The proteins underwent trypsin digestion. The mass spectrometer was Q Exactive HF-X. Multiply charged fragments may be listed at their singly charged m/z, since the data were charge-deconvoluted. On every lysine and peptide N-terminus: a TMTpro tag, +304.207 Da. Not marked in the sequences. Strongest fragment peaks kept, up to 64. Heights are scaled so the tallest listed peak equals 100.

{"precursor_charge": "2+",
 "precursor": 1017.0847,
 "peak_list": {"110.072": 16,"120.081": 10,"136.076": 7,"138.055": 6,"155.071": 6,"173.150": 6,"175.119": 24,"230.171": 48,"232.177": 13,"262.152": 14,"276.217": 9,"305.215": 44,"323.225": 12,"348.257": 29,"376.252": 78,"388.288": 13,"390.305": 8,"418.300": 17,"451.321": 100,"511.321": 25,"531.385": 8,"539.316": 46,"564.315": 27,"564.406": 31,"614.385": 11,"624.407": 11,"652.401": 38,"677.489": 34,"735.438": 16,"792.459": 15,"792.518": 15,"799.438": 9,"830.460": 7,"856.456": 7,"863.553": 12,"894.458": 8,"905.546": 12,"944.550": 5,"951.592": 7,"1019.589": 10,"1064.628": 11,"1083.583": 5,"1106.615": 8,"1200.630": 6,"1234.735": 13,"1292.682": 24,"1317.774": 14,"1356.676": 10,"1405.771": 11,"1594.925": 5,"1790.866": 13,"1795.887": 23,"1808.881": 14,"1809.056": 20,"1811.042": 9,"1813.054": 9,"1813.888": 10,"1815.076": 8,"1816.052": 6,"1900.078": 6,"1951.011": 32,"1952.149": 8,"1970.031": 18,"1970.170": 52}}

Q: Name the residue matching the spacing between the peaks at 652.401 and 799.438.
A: The residue mass of methionine (M) with oxidation is 147.035, which matches the gap of 147.037.

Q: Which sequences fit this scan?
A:
#1 AYLM[+15.9949]GLNSADLLK (0.99)

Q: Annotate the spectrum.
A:
imm Y	136.076
tag ion	305.215
a1	348.257
b1	376.252
y1	451.321
a2	511.321
b2	539.316
y2	564.406
a3	624.407
b3	652.401
y3	677.489
b4-CH4SO	735.438
b5-CH4SO	792.459
y4	792.518
b4	799.438
b5	856.456
y5	863.553
b6-CH4SO	905.546
b7-CH4SO	1019.589
y7	1064.628
b7	1083.583
b8-CH4SO	1106.615
y9	1234.735
b10-CH4SO	1292.682
y10-CH4SO	1317.774
b10	1356.676
b11-CH4SO	1405.771

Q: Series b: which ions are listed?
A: b1, b2, b3, b4, b5, b7 and b10.